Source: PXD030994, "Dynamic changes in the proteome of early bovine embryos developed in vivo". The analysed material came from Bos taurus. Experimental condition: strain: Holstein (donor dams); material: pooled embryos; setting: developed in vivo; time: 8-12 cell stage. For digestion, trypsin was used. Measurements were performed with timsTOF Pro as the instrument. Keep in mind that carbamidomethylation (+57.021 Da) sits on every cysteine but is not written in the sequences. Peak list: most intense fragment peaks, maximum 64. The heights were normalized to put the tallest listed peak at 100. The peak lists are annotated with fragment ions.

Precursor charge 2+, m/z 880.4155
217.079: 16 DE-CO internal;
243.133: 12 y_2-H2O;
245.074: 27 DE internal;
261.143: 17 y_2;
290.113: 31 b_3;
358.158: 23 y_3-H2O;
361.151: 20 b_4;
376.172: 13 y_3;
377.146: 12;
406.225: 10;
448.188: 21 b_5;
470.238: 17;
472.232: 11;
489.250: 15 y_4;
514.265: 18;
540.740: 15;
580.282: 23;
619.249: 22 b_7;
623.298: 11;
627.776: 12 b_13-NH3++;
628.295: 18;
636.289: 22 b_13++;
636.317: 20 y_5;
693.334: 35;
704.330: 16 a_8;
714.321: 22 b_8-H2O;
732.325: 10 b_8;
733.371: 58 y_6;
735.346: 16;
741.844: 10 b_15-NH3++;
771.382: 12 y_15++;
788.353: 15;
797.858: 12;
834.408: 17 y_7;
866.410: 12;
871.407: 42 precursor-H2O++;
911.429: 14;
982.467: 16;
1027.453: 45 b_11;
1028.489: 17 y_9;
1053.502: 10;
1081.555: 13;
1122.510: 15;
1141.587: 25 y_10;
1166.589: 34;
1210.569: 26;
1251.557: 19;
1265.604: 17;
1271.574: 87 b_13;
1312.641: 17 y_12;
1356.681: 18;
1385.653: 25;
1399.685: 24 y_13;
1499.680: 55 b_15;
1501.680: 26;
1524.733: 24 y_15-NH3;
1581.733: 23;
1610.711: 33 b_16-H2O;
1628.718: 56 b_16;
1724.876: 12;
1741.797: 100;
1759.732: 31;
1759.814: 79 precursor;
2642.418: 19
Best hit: SMAASGNLGHTPFIDEL, probability 99%
PTMs: none
Calculated mass: 1758.8247 Da
Error: -4.7 ppm
Explained intensity: 59%
Cleavages seen: 13 of 16
Order taken from the database: S1-M2, G6-N7, G9-H10